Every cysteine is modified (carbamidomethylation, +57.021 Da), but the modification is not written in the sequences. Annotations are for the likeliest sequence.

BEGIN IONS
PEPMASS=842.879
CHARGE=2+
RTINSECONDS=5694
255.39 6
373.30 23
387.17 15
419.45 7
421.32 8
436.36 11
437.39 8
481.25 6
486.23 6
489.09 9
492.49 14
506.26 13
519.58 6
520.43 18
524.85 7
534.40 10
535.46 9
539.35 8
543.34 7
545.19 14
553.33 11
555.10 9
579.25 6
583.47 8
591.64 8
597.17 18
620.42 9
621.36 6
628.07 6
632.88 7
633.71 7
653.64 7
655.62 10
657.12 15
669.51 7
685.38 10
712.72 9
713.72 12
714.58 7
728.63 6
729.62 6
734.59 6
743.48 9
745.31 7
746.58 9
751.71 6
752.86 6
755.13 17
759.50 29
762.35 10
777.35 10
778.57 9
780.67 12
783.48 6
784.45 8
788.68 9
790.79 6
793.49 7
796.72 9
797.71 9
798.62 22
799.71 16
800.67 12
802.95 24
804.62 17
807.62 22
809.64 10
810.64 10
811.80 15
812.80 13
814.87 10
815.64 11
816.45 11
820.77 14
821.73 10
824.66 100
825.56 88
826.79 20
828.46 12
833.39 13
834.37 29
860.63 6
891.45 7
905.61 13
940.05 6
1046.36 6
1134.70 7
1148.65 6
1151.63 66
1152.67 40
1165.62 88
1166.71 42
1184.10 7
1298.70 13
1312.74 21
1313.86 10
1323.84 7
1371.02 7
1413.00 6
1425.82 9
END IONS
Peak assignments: none
Possible identities: unidentified

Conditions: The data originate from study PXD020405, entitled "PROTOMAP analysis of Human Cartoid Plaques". Organism: Homo sapiens. The sample: material: carotid atherosclerotic plaque tissue; clinical group: carotid atherosclerosis; method: SDS-PAGE in-gel tryptic digest, label-free LC-MS/MS; fraction: gel band 15. Proteins were subjected to digestion with trypsin. Fragmentation was carried out by CID. Fragment tolerance: 0.5 m/z.